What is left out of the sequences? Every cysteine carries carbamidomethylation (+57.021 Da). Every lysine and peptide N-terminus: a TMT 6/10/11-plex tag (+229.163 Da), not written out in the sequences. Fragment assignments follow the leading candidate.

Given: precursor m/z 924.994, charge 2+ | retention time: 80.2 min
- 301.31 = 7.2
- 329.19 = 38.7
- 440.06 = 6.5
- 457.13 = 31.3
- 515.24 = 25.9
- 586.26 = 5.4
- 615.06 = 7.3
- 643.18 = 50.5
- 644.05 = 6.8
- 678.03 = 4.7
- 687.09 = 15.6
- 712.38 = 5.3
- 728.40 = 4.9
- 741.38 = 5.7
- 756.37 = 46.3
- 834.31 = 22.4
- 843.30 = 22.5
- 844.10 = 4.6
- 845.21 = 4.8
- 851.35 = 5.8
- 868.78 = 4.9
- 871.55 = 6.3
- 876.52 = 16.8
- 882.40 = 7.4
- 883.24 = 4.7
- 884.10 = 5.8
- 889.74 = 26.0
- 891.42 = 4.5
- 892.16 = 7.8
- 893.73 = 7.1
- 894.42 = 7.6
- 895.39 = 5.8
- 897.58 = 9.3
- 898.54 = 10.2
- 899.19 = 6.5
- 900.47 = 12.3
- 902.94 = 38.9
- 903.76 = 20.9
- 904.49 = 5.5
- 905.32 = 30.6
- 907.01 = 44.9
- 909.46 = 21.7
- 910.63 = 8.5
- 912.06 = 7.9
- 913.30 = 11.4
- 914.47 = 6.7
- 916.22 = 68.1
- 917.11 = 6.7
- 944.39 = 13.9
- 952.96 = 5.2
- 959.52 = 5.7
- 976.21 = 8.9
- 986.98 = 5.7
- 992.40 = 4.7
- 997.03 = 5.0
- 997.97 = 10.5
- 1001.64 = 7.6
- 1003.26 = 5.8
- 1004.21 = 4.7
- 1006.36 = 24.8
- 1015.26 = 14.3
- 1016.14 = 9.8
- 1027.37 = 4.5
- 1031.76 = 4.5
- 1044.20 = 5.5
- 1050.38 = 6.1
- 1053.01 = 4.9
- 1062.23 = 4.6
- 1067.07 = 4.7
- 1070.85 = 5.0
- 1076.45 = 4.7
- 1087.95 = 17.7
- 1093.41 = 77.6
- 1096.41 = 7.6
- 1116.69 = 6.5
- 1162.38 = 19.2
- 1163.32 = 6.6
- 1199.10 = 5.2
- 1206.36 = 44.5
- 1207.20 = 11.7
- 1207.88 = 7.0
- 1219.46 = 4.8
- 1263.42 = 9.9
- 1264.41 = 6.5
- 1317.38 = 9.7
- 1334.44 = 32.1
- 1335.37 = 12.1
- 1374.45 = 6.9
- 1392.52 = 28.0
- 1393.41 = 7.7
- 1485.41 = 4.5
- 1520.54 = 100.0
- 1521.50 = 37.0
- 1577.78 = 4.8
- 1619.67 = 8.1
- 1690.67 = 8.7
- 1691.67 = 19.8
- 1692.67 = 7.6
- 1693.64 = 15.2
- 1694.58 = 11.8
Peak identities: {"y4": 457.13, "y5 +E": 586.26, "y6 +T": 687.09, "y7 +F": 834.31, "y8 +A": 905.32, "y9 +T": 1006.36, "y10 +S": 1093.41, "y11 +L": 1206.36, "y12 +Q": 1334.44, "y13 +W": 1520.54, "b2 +VW": 515.24, "b3 +Q": 643.18, "b4 +L": 756.37, "b5 +S": 843.30, "b6 +T": 944.39, "b7 +A": 1015.26, "b8 +F": 1162.38, "b9 +T": 1263.42, "b10 +E": 1392.52, "b12 +QG": 1577.78, "y4-NH3": 440.06, "y10-NH3": 1076.45, "y12-NH3": 1317.38, "a1": 301.31, "a4": 728.40, "b1 or y3": 329.19, "precursor-H2O++": 916.22, "b3 isotope": 644.05, "b7 isotope": 1016.14, "b8 isotope": 1163.32, "y11 isotope": 1207.20, "b9 isotope": 1264.41, "y12 isotope": 1335.37, "b10 isotope": 1393.41, "y13 isotope": 1521.50}
Possible sequences: {"VWQLSTAFTEQGPR": "99%"}
Molecular formula: C81[13C]4H130N21[15N]O24
Share of listed intensity explained: 59%
Cleavages seen: 11 of 13
Protein match: Cytoplasmic dynein 2 intermediate chain 2 (Dync2i2, Q5U4F6)
Residues the ladder does not order: Q11-G12, P13-R14

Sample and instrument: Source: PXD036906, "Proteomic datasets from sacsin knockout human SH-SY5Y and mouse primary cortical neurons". The specimen is from Mus musculus. Digest: trypsin. The fragmentation method was CID. Fragment m/z values are accurate only to about 0.5.